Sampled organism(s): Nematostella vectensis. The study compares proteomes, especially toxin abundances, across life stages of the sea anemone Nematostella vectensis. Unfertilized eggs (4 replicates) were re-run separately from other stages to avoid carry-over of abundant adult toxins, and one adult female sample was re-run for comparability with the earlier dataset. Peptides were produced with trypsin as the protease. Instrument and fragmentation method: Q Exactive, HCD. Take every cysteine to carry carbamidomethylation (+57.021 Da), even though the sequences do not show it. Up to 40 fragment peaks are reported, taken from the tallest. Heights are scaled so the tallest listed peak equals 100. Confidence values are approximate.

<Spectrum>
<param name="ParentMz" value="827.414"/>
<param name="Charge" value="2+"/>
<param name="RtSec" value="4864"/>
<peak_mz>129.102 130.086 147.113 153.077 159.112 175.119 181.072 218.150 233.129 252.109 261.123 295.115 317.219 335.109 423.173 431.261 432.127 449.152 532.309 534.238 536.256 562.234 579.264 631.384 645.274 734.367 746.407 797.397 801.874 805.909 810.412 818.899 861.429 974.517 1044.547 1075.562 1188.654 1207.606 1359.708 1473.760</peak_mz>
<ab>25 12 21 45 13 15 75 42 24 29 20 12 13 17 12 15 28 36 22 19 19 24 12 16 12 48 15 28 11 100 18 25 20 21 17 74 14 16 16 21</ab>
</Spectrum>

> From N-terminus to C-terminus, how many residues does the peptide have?
The peptide has 15 residues.

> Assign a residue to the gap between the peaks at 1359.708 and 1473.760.
Gap: 114.052 | Match: asparagine (N) | Residue mass: 114.043

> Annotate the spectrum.
- y1 +K, 147.113
- y2 +A, 218.150
- y3 +V, 317.219
- y4 +N, 431.261
- y5 +T, 532.309
- y6 +V, 631.384
- y7 +D, 746.407
- y8 +D, 861.429
- y9 +L, 974.517
- y10 +T, 1075.562
- y11 +I, 1188.654
- y13 +GN, 1359.708
- y14 +N, 1473.760
- b1 +(+43.01)-H, 181.072
- b2 +N, 295.115
- b5 +GNI, 579.264
- y1-18, 129.102
- y1-17, 130.086
- b3-17, 335.109
- b4-17, 449.152
- b5-17, 562.234
- a1, 153.077
- precursor-17^2, 818.899

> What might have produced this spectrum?
#1 (+43.01)-HNGNITLDDVTNVAK (prob. 90%)

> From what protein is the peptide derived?
Large ribosomal subunit protein uL11 (NEMVEDRAFT_v1g176975, A7REW3), residues 100 to 114; the same sequence is also encoded elsewhere (other genes: 1).

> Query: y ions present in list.
y1, y2, y3, y4, y5, y6, y7, y8, y9, y10, y11, y13 and y14.